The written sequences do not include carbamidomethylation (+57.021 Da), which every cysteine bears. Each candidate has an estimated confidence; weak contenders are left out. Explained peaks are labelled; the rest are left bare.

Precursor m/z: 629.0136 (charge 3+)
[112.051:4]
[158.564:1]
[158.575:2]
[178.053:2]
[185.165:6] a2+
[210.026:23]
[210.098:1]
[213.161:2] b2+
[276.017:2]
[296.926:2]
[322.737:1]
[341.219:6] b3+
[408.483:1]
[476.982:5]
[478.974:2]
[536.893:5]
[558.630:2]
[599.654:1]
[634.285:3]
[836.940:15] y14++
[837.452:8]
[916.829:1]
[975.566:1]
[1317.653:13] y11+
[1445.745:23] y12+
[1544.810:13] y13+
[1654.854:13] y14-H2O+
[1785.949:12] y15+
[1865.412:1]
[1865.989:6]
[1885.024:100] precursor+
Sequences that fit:
1. VLQVKTENLQAERNSR 0.90
Mods: none
Chemical formula: C78H137N27O27
Theoretical neutral mass: 1884.0177 Da
Intensity explained: 73%
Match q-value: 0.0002
Protein match: Serine--tRNA ligase (serS, P0A8L3)
Position in protein: 39-54
Measured neutral mass: 1884.019 Da

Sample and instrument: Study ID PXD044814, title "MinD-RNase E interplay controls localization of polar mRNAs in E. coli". Organism of origin: Escherichia coli. Conditions of this sample: strain: chi1488 (minicell-producing); material: minicells (cell poles); extract: anti-GFP pull-down of MS2-GFP-bound RNA, on-bead tryptic digest. Proteins were subjected to digestion with trypsin. MS instrument: Q Exactive Plus. Fragment peaks have been charge-reduced to 1+ wherever their charge could be determined.